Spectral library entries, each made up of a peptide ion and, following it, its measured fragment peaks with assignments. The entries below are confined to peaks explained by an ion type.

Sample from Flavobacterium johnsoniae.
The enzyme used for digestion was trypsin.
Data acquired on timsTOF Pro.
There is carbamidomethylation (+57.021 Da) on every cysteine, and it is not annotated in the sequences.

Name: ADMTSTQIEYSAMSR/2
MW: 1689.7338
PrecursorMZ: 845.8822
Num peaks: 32
262.149 5 y2
348.126 5 int DMT
393.191 8 y3
401.153 14 b4-18
418.193 6 int TSTQ
419.161 13 b4
464.231 16 y4
488.179 38 b5-18
506.195 9 b5
551.261 55 y5
584.276 5 y10-18^2
589.229 24 b6-18
607.243 17 b6
628.288 7 y11-17^2
714.323 62 y6
717.287 23 b7-18
735.299 29 b7
825.345 5 y7-18
830.360 12 b8-18
843.370 73 y7
848.384 34 b8
956.453 100 y8
1084.515 41 y9
1123.471 5 b10-17
1140.486 23 b10
1185.564 36 y10
1254.581 3 y11-18
1272.588 31 y11
1355.642 13 y12-18
1373.627 17 y12
1486.688 11 y13-18
1504.678 27 y13
Chance of being right: 99%

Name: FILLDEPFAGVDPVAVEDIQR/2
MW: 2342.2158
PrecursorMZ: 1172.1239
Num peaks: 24
374.243 30 b3
416.264 7 y3
531.287 6 y4
562.300 16 y10-18^2
584.340 10 b5-18
587.285 18 int PFAGVD
602.363 16 b5
660.341 25 y5
703.404 11 a6
731.404 100 b6
759.389 19 y6
806.913 20 y15^2
828.452 8 b7
928.956 18 y17^2
975.514 13 b8
985.505 38 y18^2
1042.040 17 y19^2
1046.541 13 b9
1103.576 21 b10
1141.585 63 y10
1163.623 4 p-17^2
1240.678 7 y11
1297.692 77 y12
1612.836 17 y15
Chance of being right: 99%

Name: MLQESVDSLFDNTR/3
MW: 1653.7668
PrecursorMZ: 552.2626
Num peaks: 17
302.133 4 int SVD
373.189 10 b3
390.210 22 y3
417.712 2 y7-18^2
487.228 1 y4-18
502.228 7 b4
505.239 54 y4
589.262 8 b5
652.306 100 y5
670.323 10 b6-18
765.391 12 y6
803.351 8 b7
852.431 5 y7
872.380 7 b8-18
890.401 5 b8
949.425 2 y8-18
967.447 4 y8
Chance of being right: 99%

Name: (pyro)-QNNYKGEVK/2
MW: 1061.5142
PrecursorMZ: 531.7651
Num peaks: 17
246.182 6 y2
315.168 2 int KGE
323.102 1 b3-17
340.126 8 b3
400.166 1 b7-18^2
414.233 3 y4-18
419.222 2 y7^2
432.245 12 y4
523.255 14 p-17^2
560.345 11 y5
614.259 5 b5-17
688.296 5 b6
789.356 6 a7
800.311 5 b7-17
817.349 10 b7
916.419 3 b8
1062.522 100 p
Chance of being right: 99%